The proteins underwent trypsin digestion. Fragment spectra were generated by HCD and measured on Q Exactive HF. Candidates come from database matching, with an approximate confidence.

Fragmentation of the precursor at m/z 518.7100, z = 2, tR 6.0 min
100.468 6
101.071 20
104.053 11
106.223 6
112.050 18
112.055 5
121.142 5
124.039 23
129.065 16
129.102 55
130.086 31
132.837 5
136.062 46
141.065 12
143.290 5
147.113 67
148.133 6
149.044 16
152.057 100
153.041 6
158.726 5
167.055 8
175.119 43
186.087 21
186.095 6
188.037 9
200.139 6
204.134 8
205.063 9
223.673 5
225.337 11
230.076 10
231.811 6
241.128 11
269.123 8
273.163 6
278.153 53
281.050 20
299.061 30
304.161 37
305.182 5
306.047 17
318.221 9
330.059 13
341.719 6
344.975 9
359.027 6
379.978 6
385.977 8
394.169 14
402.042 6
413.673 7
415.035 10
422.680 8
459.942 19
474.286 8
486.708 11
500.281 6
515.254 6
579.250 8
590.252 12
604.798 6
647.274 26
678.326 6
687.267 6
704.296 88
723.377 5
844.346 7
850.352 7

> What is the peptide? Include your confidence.
GAGM(ox)GGGNDER (confidence 99%)

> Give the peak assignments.
a2 (101.07), Imm-M (104.05), b2 (129.07), y1 (175.12), b3 (186.09), b4-CH4SO (269.12), y2 (304.16), precursor-CH4SO(2+) (486.71), y5 (590.25), y6 (647.27), y7-NH3 (687.27), y7 (704.30)

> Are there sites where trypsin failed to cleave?
Zero.

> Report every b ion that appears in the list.
b2 and b3.

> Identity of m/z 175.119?
The ion observed at m/z 175.119 is y1. It represents the last residue (R), charge 1+.

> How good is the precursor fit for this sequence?
Calc. m/z 518.7093, error +1.4 ppm.